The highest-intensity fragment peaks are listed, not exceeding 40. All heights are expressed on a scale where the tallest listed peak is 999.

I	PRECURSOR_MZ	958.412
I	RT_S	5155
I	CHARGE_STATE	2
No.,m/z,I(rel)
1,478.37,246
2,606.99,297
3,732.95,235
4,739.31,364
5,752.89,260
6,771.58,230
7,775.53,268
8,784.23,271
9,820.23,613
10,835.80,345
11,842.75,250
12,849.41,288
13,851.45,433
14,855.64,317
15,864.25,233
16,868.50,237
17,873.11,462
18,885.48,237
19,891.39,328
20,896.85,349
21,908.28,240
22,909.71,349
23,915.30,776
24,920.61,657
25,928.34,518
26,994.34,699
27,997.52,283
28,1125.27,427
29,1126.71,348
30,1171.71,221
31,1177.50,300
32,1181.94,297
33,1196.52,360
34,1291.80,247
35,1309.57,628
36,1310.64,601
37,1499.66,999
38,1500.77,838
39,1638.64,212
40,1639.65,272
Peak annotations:
y4: 478.37
y10: 1177.50
y13: 1499.66
b7: 739.31
b8: 868.50
b9: 997.52
b11: 1196.52
b12: 1309.57
b15: 1638.64
b12 M+1: 1310.64
y13 M+1: 1500.77
Candidate peptides:
1) ASEEPPQEEQAIEEAMQ	0.99
Modifications: none
Cleavages seen: 8 of 16
Order not shown by the fragments: A1-E4, P5-Q7, Q10-A11, E14-A15, M16-Q17

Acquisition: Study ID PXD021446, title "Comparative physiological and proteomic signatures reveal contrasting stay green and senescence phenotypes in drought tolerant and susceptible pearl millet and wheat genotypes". Species listed for the study: Triticum aestivum and [Pennisetum] glaucum subsp. monodii. The sample: extract: total protein, SDS-PAGE pre-fractionated, in-gel tryptic digest. The protease here was trypsin. Data were collected with CID fragmentation on LTQ Orbitrap Elite. Fragment tolerance: 0.5 m/z.